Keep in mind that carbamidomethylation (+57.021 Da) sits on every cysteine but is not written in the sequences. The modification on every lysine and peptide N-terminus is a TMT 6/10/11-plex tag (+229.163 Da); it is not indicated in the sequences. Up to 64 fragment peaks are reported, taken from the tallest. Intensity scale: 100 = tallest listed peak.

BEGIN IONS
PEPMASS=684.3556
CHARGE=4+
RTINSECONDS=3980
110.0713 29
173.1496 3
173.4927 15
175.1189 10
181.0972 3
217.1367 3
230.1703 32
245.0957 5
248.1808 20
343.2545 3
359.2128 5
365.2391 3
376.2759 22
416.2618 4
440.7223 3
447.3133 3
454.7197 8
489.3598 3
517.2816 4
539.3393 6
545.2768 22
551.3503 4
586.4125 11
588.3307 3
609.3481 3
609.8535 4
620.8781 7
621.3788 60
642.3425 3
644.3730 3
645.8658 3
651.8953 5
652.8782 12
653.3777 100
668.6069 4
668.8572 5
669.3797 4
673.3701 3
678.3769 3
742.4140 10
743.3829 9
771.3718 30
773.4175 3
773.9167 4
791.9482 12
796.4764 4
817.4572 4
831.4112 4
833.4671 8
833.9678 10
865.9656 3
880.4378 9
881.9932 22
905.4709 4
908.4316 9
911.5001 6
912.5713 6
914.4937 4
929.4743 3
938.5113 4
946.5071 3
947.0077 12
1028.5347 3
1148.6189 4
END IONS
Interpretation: EGEPEHPM(ox)VDNWRPTQPLK, probability 99%
Modifications: oxidation on M8; Monoisotopic mass: 2733.3950 Da; Error: -0.6 ppm; Intensity explained: 34%; Bond coverage: 10 of 18; Source protein: Carbonic anhydrase (CA2, A0A8D0JUY7); Order not shown by the fragments: G2-E3, P4-E5, P7-M8, D10-R13, P14-Q16
Labelled peaks: 110.0713 is imm H | 230.1703 is cleaved tag | 359.2128 is b1 | 376.2759 is y1 | 454.7197 is b6 2+ | 489.3598 is y2 | 517.2816 is a3 | 545.2768 is b3 | 586.4125 is y3 | 742.4140 is y10 2+ | 771.3718 is b5 | 791.9482 is y11 2+ | 880.4378 is a6 | 905.4709 is y13-NH3 2+ | 908.4316 is b6 | 912.5713 is y6

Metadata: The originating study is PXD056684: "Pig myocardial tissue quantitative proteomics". Sampled organism(s): Sus scrofa domesticus. Sample details: strain: Large White; material: myocardial tissue. Enzymatic digestion was performed using trypsin. Instrument: Orbitrap Fusion (fragmentation by HCD).